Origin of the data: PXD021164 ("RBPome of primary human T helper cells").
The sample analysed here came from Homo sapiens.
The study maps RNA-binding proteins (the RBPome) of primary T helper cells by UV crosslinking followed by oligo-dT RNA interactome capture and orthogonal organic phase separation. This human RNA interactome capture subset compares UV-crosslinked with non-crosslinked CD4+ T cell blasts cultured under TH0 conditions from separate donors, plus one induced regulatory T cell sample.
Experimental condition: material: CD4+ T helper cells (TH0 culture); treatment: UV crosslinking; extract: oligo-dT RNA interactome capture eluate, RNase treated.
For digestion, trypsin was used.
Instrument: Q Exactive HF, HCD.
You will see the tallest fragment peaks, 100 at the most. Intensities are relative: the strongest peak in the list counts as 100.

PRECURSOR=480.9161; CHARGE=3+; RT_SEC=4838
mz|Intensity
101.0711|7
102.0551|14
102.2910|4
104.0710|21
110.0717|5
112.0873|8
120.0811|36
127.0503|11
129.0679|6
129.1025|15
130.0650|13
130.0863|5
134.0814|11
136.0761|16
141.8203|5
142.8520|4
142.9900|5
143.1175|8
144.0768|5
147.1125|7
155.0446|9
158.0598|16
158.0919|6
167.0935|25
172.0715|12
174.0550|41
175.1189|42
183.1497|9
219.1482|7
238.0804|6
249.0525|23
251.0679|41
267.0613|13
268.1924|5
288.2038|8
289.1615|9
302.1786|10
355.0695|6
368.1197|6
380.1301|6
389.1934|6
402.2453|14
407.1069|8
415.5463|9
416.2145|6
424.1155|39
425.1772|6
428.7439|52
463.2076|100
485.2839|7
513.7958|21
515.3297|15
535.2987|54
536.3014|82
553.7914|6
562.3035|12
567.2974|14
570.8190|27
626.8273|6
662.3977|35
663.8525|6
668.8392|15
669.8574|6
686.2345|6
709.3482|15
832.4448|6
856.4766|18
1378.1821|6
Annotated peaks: 175.12 is y1+ +R | 289.16 is y2+ +N | 402.25 is y3+ +L | 515.33 is y4+ +L | 662.40 is y5+ +F | 856.48 is y6+ +H[+57.0215] | 428.74 is y6++ | 485.28 is y7++ +I | 513.80 is y8++ +G | 570.82 is y9++ +N | 663.85 is y11++ +GE | 172.07 is b2+ +NG | 158.09 is y1-NH3+ | 562.30 is y9-NH3++ | 626.83 is y10-NH3++ | 155.04 is b2-NH3+ | 144.08 is a2+ | 102.06 is immonium E | 110.07 is immonium H | 112.09 is immonium R-NH3 | 120.08 is immonium F
Suggested sequence: NGENGIH[+57.0215]FLLNR (confidence 0.90)
Modifications: carbamidomethylation on H7 | Formula: C62H97N21O19 | Precursor error: -0.3 ppm | Source protein: G-rich sequence factor 1 (GRSF1, Q12849) | Organism: Homo sapiens | Precursor neutral mass: 1439.726 Da | Order not fixed by the main ion series: none